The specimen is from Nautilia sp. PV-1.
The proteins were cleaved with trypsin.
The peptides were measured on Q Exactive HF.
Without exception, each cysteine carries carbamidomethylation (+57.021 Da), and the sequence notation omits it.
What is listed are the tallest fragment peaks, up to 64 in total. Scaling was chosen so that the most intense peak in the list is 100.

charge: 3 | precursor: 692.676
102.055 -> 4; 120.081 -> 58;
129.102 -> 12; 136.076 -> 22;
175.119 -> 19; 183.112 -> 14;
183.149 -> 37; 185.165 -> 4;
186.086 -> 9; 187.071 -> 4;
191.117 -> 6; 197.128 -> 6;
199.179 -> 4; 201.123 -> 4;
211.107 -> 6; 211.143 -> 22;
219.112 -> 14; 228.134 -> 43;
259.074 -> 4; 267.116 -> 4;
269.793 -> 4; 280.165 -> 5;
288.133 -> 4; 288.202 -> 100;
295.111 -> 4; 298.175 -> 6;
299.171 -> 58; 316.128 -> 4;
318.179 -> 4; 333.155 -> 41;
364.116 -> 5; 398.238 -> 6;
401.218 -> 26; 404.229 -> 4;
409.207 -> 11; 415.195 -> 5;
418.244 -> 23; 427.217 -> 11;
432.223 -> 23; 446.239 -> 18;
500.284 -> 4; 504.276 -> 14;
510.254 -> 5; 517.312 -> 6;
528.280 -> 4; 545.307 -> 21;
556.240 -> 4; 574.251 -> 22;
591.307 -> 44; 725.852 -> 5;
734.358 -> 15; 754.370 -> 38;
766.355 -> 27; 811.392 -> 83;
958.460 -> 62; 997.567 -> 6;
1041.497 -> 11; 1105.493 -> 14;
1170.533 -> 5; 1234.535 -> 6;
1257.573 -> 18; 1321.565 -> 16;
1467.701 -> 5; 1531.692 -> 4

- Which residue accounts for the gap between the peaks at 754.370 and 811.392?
  Observed 57.022, residue mass 57.021, matched to glycine (G).

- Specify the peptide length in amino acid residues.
  It has 18 residues.

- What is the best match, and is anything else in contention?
  INAFVPLSEM[Oxidation]FGYSTDLR (very strong, 99%)

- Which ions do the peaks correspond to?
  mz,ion
288.202,y_2
811.392,y_7
958.460,y_8
299.171,b_3
120.081,immonium F
591.307,y_5
228.134,b_2
333.155,int. NAF
754.370,y_6
183.149,int. PL-CO
766.355,y_13 2+
432.223,int. NAFV
418.244,a_4
211.143,int. PL
136.076,immonium Y
574.251,int. PLSEM[Oxidation]
545.307,b_5
175.119,y_1
1257.573,y_11-CH4SO
446.239,b_4
1321.565,y_11
734.358,y_13-CH4SO 2+
1105.493,y_9
183.112,int. LS-H2O
219.112,int. AF
504.276,y_4
1041.497,y_9-CH4SO
427.217,int. PLSE
186.086,int. NA
191.117,int. AF-CO
1234.535,y_10
197.128,int. VP
517.312,a_5
298.175,int. PLS
211.107,b_2-NH3
1467.701,b_13-H2O
364.116,int. SEM[Oxidation]
280.165,int. PLS-H2O
1170.533,y_10-CH4SO
201.123,int. LS
267.116,int. M[Oxidation]F-CO
318.179,int. AFV
295.111,int. M[Oxidation]F
528.280,b_5-NH3
1531.692,y_13
102.055,immonium E

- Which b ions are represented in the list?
  b2, b3, b4 and b5.

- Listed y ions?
  y1, y2, y4, y5, y6, y7, y8, y9, y10, y11 and y13.